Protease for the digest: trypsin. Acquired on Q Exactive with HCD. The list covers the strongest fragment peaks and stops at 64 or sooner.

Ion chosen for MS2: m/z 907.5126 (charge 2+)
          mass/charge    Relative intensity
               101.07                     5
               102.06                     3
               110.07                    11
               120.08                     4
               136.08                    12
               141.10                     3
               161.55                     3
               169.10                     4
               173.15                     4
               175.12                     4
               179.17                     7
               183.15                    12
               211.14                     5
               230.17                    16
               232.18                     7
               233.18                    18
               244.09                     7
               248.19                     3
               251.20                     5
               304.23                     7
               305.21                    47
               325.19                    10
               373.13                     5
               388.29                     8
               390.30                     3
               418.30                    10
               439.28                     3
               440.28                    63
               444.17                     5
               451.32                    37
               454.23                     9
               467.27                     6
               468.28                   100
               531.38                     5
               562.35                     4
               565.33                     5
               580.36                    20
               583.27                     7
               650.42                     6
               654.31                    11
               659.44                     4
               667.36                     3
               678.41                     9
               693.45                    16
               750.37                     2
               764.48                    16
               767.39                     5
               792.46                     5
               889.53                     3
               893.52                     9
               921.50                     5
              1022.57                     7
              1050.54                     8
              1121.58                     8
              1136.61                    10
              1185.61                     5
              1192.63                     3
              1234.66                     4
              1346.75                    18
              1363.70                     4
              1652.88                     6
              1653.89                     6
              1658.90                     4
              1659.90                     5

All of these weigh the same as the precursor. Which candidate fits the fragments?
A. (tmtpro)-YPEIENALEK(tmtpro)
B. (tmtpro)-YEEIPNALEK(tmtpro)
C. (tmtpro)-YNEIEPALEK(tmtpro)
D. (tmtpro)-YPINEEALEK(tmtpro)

D, that is, (tmtpro)-YPINEEALEK(tmtpro). Matched ions (b and y): 11 for A, 10 for B, 10 for C and 17 for D.

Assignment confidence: 0.99
Labelled peaks:
mz,ion
102.06,E immonium
136.08,Y immonium
183.15,int(PI-CO)
211.14,int(PI)
244.09,int(NE)
305.21,whole tag
325.19,int(PIN)
373.13,int(NEE)
440.28,a1
444.17,int(NEEA)
451.32,y1
454.23,int(PINE)
468.28,b1
562.35,y2-H2O
565.33,b2
580.36,y2
583.27,int(PINEE)
650.42,a3
654.31,int(PINEEA)
678.41,b3
693.45,y3
764.48,y4
792.46,b4
893.52,y5
921.50,b5
1022.57,y6
1050.54,b6
1121.58,b7
1136.61,y7
1234.66,b8
1346.75,y9
1363.70,b9